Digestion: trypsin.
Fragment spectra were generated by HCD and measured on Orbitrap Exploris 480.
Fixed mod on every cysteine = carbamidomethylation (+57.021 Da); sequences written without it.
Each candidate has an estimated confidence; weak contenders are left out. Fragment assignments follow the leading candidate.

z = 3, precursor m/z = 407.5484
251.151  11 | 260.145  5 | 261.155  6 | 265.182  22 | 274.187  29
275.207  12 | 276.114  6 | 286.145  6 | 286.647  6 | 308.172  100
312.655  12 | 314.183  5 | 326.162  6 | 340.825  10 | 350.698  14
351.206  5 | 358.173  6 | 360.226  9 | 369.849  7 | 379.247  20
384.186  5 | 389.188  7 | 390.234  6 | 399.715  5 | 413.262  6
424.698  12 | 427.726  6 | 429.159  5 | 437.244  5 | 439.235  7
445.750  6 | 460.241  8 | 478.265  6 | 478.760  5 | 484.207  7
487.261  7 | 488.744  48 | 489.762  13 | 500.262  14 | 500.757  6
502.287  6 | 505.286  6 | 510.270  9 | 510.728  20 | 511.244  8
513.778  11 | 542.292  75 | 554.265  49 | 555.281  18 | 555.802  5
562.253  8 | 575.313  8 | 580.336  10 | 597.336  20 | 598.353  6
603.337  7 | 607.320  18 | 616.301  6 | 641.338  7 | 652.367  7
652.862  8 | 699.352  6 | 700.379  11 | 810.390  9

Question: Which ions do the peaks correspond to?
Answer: y2 +VR (274.19) | y5 +PPE (597.34) | y8^2+ +AMR (478.27) | y9^2+ +A (513.78) | y10^2+ +G (542.29) | b6^2+ (312.66)

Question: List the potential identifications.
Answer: HGAAMRPPEVR (0.99)

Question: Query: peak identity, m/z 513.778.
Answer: Peak m/z 513.778 -> y9^2+: the last 9 residues (AAMRPPEVR), charge 2+.

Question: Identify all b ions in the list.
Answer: b6.